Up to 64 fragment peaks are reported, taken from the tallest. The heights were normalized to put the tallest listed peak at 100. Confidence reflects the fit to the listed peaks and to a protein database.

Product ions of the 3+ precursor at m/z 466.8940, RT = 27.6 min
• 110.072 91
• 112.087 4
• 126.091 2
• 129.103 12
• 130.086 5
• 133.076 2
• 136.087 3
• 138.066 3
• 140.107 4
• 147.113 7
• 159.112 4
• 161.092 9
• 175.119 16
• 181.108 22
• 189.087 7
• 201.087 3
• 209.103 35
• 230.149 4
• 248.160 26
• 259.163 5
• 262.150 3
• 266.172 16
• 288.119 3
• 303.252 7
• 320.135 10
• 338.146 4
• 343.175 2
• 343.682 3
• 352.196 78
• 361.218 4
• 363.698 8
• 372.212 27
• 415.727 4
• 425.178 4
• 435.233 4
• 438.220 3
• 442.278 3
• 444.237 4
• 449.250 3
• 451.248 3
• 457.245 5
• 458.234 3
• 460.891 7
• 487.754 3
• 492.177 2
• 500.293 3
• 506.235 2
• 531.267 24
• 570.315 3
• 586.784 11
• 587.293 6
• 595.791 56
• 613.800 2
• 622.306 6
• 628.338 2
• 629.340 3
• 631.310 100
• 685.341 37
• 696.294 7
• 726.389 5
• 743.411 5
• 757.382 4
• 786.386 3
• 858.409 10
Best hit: HAESVGDGERVSR
Match confidence: secure
Modifications: none
Theoretical neutral mass: 1397.6648 Da
Error: -3.3 ppm
Explained intensity: 68%
Backbone bonds with an ion: 10 of 12
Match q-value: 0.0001
Protein match: Alpha-2-macroglobulin receptor-associated protein (LRPAP1, P30533)
Protein's organism: Homo sapiens
Residues the ladder does not order: G6-D7, G8-E9
Marked peaks: y12^2+ (631.310); immonium H (110.072); y6^2+ (352.196); y11^2+ (595.791); b2 (209.103); y10^2+ (531.267); a2 (181.108); y1 (175.119); y11-H2O^2+ (586.784); y8-NH3 (858.409); b3-H2O (320.135); p-H2O^3+ (460.891); b7 (696.294); y12-H2O^2+ (622.306); y4^2+ (259.163); b3 (338.146); b4 (425.178); immonium R-NH3 (112.087); y3 (361.218); y9^2+ (487.754); y8^2+ (438.220); internal AE (201.087); y5-NH3 (629.340); y4-NH3 (500.293); y6-NH3^2+ (343.682); y2 (262.150); internal AES (288.119); internal GER (343.175); b5-H2O (506.235)

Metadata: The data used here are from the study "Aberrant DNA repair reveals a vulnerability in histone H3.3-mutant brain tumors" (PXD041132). The sample comes from Homo sapiens. Recorded for this sample: strain: U2OS; material: cells (histone gel bands from total extract). Digestion protease: trypsin. Tandem mass spectra were obtained on Q Exactive HF by means of HCD fragmentation.